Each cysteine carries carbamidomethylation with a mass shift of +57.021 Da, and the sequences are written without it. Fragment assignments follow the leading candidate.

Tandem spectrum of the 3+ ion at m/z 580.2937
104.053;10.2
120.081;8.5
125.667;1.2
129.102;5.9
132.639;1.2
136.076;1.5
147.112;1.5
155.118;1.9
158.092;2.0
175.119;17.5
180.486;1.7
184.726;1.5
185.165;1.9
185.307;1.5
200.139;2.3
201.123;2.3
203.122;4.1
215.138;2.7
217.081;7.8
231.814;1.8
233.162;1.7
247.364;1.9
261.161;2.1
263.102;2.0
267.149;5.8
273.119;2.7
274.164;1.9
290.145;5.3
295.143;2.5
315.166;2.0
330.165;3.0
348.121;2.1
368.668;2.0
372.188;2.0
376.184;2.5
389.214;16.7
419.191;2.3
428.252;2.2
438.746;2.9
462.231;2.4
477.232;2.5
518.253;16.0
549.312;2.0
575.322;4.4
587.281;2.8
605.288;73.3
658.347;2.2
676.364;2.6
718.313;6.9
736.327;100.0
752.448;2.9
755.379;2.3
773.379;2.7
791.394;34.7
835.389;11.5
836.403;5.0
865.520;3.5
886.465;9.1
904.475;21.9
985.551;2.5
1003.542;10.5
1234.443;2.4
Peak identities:
imm. M: 104.05
imm. F: 120.08
y1-NH3+: 158.09
y1+: 175.12
b2+: 200.14
int. LT: 215.14
int. TD: 217.08
int. FL: 261.16
int. DF: 263.10
y2-NH3+: 273.12
y2+: 290.15
b3+: 315.17
int. LTD: 330.17
int. MSE: 348.12
y6++: 368.67
y3-NH3+: 372.19
int. DFL: 376.18
y3+: 389.21
b4+: 462.23
int. DFLT: 477.23
y4+: 518.25
b5+: 575.32
y5-H2O+: 587.28
y5+: 605.29
b6+: 676.36
y6-H2O+: 718.31
y6+: 736.33
b7-H2O+: 773.38
b7+: 791.39
y7+: 835.39
b8-H2O+: 886.47
b8+: 904.48
b9+: 1003.54
Likeliest peptide: AKDFLTDLVMSEVDR
Certainty: almost certain
Could also be: none in contention
Calculated mass: 1737.8607 Da; Precursor mass error: -0.8 ppm; Intensity explained: 85%; Bond coverage: 13 of 14; Measured neutral mass: 1737.859 Da; Order not fixed by the main ion series: A1-K2

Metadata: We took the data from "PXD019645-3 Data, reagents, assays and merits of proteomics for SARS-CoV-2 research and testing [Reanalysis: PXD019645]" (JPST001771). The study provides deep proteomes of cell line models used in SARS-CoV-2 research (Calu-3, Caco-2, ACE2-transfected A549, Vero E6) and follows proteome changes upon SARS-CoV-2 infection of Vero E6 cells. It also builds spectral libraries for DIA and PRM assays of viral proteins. Recorded for this sample: material: cells. Protein cleavage by trypsin. Mass spectrometer: Orbitrap Fusion Lumos.